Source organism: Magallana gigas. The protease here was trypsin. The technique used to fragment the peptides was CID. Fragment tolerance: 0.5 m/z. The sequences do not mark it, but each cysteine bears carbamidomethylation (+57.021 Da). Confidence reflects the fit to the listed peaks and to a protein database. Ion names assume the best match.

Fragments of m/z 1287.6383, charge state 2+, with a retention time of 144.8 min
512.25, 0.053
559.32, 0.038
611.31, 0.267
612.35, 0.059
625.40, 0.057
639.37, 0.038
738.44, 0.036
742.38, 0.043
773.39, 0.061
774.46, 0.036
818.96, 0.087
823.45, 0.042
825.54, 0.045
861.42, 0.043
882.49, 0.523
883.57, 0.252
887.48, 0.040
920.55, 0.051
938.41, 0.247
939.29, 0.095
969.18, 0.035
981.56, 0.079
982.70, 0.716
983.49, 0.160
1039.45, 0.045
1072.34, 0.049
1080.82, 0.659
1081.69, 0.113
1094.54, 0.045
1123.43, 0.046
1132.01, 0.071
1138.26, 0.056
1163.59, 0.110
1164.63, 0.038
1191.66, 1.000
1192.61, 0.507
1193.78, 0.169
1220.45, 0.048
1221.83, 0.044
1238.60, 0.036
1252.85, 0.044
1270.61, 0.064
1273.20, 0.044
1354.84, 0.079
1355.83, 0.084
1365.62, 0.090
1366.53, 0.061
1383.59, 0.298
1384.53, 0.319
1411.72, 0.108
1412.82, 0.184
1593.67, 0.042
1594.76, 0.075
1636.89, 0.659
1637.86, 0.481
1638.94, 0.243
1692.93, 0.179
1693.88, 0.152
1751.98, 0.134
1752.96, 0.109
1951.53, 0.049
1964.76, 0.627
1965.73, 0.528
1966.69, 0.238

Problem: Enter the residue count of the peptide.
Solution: 24 residues.

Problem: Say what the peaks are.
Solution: 625.40 is y5, 738.44 is y6 +I, 825.54 is y7 +S, 882.49 is y8 +G, 981.56 is y9 +V, 1094.54 is y10 +I, 1191.66 is y11 +P, 1354.84 is y12 +Y, 1411.72 is y13 +G, 1636.89 is y15 +PQ, 818.96 is y15++, 1751.98 is y16 +D, 982.70 is y18++ +PD, 1080.82 is y20++ +PV, 1138.26 is y21++ +D, 512.25 is b5, 611.31 is b6 +V, 823.45 is b8 +PD, 938.41 is b9 +D, 1163.59 is b11 +PQ, 1220.45 is b12 +G, 1383.59 is b13 +Y, 1593.67 is b15 +PI, 1692.93 is b16 +V, 920.55 is b9-H2O, 1365.62 is b13-H2O, 612.35 is b6 isotope, 883.57 is y8 isotope, 939.29 is b9 isotope, 1164.63 is b11 isotope, 1192.61 is y11 isotope, 1384.53 is b13 isotope, 1637.86 is y15 isotope, 1693.88 is b16 isotope, 1752.96 is y16 isotope

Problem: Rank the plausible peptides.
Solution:
1) LADDPVPDDPQGYPIVGSISSYIR [99%]

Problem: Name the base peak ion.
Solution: For m/z 1191.66, the assignment is y11: the last 11 residues (PIVGSISSYIR), charge 1+.

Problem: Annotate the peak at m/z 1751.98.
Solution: mz=1751.98; ion=y16; description=the last 16 residues (DPQGYPIVGSISSYIR), charge 1+

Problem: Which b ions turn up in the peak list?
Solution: b5, b6, b8, b9, b11, b12, b13, b15 and b16.